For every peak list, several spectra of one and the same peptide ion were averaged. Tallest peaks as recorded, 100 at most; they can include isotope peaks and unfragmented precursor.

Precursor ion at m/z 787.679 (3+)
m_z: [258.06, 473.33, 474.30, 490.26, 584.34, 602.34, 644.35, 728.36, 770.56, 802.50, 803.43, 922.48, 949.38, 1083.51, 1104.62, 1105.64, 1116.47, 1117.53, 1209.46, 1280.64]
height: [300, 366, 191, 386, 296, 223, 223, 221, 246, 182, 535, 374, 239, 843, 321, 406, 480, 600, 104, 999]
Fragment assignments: {"258.06": "b3", "490.26": "y5", "584.34": "b6-H2O", "602.34": "b6", "728.36": "b8-H2O", "802.50": "y8-H2O", "803.43": "b9", "949.38": "y9-H2O", "1116.47": "y10", "1117.53": "b12"}
What it could be:
  SGIGWTGSGGEQQC[Methylthio]FQTTGAQSK, probability 0.90
Molecular formula: C97H149N29O36S2
Intensity explained: 46%
Bonds covered: 6 of 22
Protein match: Maltoporin (lamB, P02943)
Organism: Escherichia coli
Residues whose order the peaks leave open: S1-I3, G4-T6, G7-G9, G10-Q12, C14-T18, G19-K23

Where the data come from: The sample was obtained from Escherichia coli. Spectra were acquired by HCD fragmentation. Low-resolution MS/MS; allow 0.5 m/z on fragment masses.